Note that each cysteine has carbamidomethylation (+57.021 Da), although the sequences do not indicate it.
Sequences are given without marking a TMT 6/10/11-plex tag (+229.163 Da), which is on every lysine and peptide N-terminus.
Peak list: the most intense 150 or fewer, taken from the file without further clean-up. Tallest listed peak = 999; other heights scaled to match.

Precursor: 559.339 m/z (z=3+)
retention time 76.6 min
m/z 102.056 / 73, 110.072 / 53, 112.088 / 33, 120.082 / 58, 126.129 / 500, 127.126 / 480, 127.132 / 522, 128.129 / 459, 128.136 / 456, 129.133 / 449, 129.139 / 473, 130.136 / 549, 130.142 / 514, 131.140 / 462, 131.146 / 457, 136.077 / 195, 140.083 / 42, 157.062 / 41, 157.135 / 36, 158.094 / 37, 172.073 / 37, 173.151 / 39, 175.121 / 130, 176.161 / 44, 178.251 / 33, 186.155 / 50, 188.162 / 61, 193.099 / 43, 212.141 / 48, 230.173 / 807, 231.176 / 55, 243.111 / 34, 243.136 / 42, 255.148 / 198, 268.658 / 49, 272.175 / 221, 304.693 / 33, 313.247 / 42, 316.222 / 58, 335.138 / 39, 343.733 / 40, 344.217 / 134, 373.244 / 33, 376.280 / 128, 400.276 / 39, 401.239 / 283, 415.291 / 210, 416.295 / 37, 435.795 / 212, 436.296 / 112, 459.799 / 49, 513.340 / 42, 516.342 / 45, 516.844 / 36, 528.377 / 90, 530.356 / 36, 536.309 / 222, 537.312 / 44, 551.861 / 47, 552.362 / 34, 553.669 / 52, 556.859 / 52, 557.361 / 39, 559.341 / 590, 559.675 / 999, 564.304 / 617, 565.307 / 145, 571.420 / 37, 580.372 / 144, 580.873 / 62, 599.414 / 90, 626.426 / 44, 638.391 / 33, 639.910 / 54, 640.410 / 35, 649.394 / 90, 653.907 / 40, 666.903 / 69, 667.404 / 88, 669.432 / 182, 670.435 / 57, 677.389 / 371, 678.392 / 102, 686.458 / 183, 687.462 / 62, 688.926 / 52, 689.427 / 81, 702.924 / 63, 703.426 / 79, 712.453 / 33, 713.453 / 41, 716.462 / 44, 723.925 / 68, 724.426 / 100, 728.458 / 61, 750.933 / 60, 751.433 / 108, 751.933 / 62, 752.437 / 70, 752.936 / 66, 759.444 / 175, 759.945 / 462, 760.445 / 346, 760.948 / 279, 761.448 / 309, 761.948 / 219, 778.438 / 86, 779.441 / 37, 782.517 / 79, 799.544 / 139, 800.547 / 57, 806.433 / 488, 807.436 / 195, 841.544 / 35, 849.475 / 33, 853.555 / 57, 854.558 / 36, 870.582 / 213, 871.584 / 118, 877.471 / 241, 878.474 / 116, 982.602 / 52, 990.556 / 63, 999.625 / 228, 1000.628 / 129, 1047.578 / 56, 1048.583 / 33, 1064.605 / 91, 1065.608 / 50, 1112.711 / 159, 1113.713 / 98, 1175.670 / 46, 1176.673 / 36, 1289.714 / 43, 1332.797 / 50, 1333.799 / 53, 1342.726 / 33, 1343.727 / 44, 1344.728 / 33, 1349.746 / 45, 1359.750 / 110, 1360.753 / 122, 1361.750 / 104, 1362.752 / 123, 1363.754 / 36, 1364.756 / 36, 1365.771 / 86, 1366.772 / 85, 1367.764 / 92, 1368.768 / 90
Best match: NGYLEALGKPR
Probability correct: 99%
Theoretical neutral mass: 1674.9823 Da
Backbone bonds with an ion: 10 of 10
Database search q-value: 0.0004
From protein: Band 7 protein (Dhaf_3314, B8G2I2)
Protein positions: 192-202
Taxon: Desulfitobacterium hafniense
Precursor neutral mass: 1674.995 Da
Residues the ladder does not order: none
Peak annotations: 175.121 y_1 +R, 272.175 y_2 +P, 686.458 y_4 +GK, 343.733 y_4++, 799.544 y_5 +L, 400.276 y_5++, 870.582 y_6 +A, 435.795 y_6++, 999.625 y_7 +E, 1112.711 y_8 +L, 556.859 y_8++, 638.391 y_9++ +Y, 1332.797 y_10 +G, 666.903 y_10++, 344.217 b_1 +N, 401.239 b_2 +G, 564.304 b_3 +Y, 677.389 b_4 +L, 806.433 b_5 +E, 877.471 b_6 +A, 990.556 b_7 +L, 1047.578 b_8 +G, 702.924 b_9++ +K, 158.094 y_1-NH3, 255.148 y_2-NH3, 669.432 y_4-NH3, 782.517 y_5-NH3, 853.555 y_6-NH3, 982.602 y_7-NH3, 316.222 a_1, 373.244 a_2, 536.309 a_3, 649.394 a_4, 778.438 a_5, 849.475 a_6, 553.669 precursor-NH3+++, 559.341 precursor+++, 243.136 int(LE), 415.291 int(GK), 528.377 int(LGK), 599.414 int(ALGK), 102.056 imm. E, 112.088 imm. R-NH3, 136.077 imm. Y, 230.173 cleaved tag, 126.129 tag reporter, 127.126 tag reporter, 127.132 tag reporter, 128.129 tag reporter, 128.136 tag reporter, 129.133 tag reporter, 129.139 tag reporter, 130.136 tag reporter, 130.142 tag reporter, 131.140 tag reporter, 131.146 tag reporter, 231.176 cleaved tag iso1, 416.295 int(GK) iso1, 436.296 y_6++ iso1, 537.312 a_3 iso1, 557.361 y_8++ iso1, 559.675 precursor+++ iso1, 565.307 b_3 iso1, 667.404 y_10++ iso1, 670.435 y_4-NH3 iso1, 678.392 b_4 iso1, 687.462 y_4 iso1, 703.426 b_9++ iso1, 779.441 a_5 iso1, 800.547 y_5 iso1, 807.436 b_5 iso1, 854.558 y_6-NH3 iso1, 871.584 y_6 iso1, 878.474 b_6 iso1, 1000.628 y_7 iso1, 1048.583 b_8 iso1, 1113.713 y_8 iso1, 1333.799 y_10 iso1

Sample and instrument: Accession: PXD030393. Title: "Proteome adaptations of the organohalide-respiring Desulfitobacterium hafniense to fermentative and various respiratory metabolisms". The sample originates from Desulfitobacterium hafniense DCB-2. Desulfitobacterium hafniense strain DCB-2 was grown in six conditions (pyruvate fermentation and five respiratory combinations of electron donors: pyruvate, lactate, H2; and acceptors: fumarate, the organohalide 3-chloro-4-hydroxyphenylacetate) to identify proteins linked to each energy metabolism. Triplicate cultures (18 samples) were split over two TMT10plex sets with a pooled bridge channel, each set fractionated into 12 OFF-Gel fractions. Sample conditions: strain: DCB-2; material: cells; extract: OFF-Gel peptide fraction; fraction: 12. Protease for the digest: trypsin. For these measurements the instrument was Orbitrap Fusion Lumos and fragmentation was done by HCD.